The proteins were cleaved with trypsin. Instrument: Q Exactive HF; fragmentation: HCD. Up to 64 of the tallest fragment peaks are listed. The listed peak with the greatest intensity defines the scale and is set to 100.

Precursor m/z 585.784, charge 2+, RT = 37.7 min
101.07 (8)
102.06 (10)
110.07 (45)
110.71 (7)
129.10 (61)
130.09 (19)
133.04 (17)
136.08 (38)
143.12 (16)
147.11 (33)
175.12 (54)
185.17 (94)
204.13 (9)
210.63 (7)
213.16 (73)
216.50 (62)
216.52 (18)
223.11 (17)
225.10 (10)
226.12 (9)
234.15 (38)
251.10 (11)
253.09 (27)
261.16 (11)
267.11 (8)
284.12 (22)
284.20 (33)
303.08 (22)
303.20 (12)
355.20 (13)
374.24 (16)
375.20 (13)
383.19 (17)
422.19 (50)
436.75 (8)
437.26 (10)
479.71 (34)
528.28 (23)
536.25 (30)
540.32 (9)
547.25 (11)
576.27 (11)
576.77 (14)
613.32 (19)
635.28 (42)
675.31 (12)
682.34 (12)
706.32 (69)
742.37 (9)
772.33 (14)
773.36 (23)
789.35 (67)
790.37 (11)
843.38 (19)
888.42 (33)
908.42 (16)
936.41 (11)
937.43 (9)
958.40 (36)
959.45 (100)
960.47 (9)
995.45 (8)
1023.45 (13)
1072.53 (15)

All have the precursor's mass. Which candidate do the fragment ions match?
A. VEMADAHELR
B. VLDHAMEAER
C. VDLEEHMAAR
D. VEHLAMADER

Choice B, VLDHAMEAER.

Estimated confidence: confident, 99%
Identified fragments:
  185.17 a2+
  213.16 b2+
  706.32 y6+
  175.12 y1+
  422.19 y7++
  110.07 imm. H
  635.28 y5+
  958.40 y8+
  479.71 y8++
  536.25 y9++
  843.38 y7+
  576.77 p-H2O++
  375.20 y3+
  102.06 imm. E
Looks chimeric with: VLAVNQENER (2+), giving b3+ 284.20, y6+ 789.35, y7+ 888.42, y8+ 959.45